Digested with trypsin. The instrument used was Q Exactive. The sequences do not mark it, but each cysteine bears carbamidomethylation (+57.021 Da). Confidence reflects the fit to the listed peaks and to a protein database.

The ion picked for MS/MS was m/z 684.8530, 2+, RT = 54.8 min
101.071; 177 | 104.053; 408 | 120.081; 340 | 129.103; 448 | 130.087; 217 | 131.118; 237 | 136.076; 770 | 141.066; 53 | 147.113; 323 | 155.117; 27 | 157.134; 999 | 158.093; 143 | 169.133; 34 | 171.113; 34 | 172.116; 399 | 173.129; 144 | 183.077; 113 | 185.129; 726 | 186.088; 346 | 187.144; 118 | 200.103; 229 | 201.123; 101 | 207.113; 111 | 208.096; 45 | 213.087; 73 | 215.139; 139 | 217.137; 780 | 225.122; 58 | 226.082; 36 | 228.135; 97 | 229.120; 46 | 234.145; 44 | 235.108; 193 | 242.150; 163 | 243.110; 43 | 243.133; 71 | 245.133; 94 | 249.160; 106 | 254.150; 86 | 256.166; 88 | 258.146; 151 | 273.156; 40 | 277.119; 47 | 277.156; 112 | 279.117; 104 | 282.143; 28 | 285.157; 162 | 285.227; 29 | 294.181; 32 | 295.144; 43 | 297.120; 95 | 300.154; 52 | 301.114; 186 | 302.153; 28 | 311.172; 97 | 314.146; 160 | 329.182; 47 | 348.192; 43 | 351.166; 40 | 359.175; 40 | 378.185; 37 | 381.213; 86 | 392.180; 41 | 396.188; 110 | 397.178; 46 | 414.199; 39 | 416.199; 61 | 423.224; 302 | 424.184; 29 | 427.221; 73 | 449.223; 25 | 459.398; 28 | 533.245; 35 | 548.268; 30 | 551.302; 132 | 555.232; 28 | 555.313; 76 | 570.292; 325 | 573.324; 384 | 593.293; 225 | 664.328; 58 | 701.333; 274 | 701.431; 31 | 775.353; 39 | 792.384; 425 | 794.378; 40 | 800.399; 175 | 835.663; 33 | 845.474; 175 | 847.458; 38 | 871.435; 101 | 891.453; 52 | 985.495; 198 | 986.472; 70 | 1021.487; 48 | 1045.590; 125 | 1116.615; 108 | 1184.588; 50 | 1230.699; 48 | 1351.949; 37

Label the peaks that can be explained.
{"147.113": "y1 +K", "423.224": "y3 +FE", "570.292": "y4 +F", "701.333": "y5 +M", "800.399": "y6 +V", "871.435": "y7 +A", "1184.588": "y10 +AQN", "185.129": "b2 +AL", "256.166": "b3 +A", "129.103": "y1-H2O", "130.087": "y1-NH3", "258.146": "y2-H2O", "427.221": "y7-H2O++", "548.268": "y9-H2O++", "157.134": "a2", "285.157": "int. NAV", "302.153": "int. AVM", "314.146": "int. AQN", "378.185": "int. VMF", "416.199": "int. NAVM", "424.184": "int. FFE", "449.223": "int. AVMF", "555.232": "int. MFFE", "101.071": "Imm-Q", "104.053": "Imm-M", "120.081": "Imm-F"}

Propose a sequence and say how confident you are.
ALAQNAVMFFEK
Estimated probability: 0.99
Further peaks fit a co-eluting peptide: MLNADLYLASLGSKPTLDK (3+), giving b2 245.133, b3 359.175, y5 573.324, y8 845.474, y10 1045.590